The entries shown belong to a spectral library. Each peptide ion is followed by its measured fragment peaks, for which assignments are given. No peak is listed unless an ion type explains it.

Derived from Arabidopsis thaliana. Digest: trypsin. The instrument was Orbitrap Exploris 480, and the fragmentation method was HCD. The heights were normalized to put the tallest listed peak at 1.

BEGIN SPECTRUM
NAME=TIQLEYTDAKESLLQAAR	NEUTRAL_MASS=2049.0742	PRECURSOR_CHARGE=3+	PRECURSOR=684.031
Mass|abundance|Annotation
136.074|0.17|immonium Y
175.116|0.05|y1
187.141|1.00|a2
197.126|0.11|b2-H2O
215.135|0.16|b2
317.187|0.05|y3
343.193|0.11|b3
353.175|0.04|int. QLE-H2O
371.188|0.04|int. QLE
445.246|0.12|y4
543.805|0.06|y10++
558.327|0.14|y5
651.842|0.06|y12++
671.416|0.05|y6
724.376|0.05|y13-H2O++
733.371|0.10|y13++
758.442|0.15|y7
789.387|0.05|y14-NH3++
797.895|0.10|y14++
854.440|0.15|y15++
887.486|0.26|y8
909.463|0.12|y16-H2O++
909.953|0.19|y16-NH3++
918.469|0.10|y16++
1015.574|0.11|y9
1086.618|0.14|y10
1201.643|0.09|y11
1302.681|0.09|y12
1465.735|0.06|y13
END SPECTRUM
Estimated probability: 0.99

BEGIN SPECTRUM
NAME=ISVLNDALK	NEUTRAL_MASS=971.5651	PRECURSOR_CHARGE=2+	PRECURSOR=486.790
Mass|abundance|Annotation
129.100|0.30|y1-H2O
147.110|0.16|y1
159.111|0.16|int. SV-CO
173.126|0.48|a2
183.110|0.12|b2-H2O
187.105|0.10|int. SV
201.121|0.33|b2
260.193|0.09|y2
282.177|0.15|b3-H2O
301.109|0.14|int. NDA
331.230|0.18|y3
343.155|0.07|int. LND
414.194|0.19|int. LNDA
446.251|0.11|y4
560.291|0.40|y5
673.380|0.67|y6
772.448|0.54|y7
859.477|1.00|y8
END SPECTRUM
Estimated probability: 0.99

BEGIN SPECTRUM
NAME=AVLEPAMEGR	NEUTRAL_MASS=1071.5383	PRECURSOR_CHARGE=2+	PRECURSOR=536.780
Mass|abundance|Annotation
143.116|0.41|a2
171.110|0.35|b2
175.116|0.07|y1
232.136|0.08|y2
284.194|0.17|b3
330.655|0.21|y6++
492.219|0.06|y4
563.253|0.11|y5
660.303|1.00|y6
789.340|0.15|y7
902.426|0.25|y8
END SPECTRUM
Estimated probability: 0.90